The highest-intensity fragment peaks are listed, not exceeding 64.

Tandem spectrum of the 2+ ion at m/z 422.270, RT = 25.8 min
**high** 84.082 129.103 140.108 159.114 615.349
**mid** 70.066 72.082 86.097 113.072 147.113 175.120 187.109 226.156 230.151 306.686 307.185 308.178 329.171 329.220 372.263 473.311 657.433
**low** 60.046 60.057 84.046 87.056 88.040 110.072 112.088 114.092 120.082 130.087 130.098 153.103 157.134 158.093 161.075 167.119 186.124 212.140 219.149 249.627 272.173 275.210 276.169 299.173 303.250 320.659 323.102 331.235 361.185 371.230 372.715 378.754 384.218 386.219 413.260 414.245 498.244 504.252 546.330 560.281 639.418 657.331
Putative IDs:
* SVK[+56.0262]TPKK - probable, 90%
Mods: propionylation on K3
Calculated mass: 842.5226 Da
Bonds covered: 6 of 6
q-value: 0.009
Protein's organism: Homo sapiens
Residues whose order the peaks leave open: none
Peak identities:
- 60.046: a1
- 70.066: immonium P
- 72.082: immonium V
- 84.082: immonium K-NH3
- 129.103: y1-H2O
- 130.087: y1-NH3
- 147.113: y1
- 159.114: a2
- 187.109: b2
- 275.210: y2
- 329.220: y5++
- 371.230: b3
- 372.263: y3
- 378.754: y6++
- 473.311: y4
- 639.418: y5-H2O
- 657.433: y5

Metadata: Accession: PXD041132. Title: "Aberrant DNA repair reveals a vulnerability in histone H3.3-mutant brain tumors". Organism of origin: Homo sapiens. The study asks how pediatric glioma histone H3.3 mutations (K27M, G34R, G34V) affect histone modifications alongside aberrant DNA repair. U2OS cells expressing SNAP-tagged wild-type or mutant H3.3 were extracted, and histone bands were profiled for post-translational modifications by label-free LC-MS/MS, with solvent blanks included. Conditions of this sample: strain: U2OS; material: cells (histone gel bands from total extract). The digestion used trypsin. The spectra come from Q Exactive HF, and fragmentation was by HCD.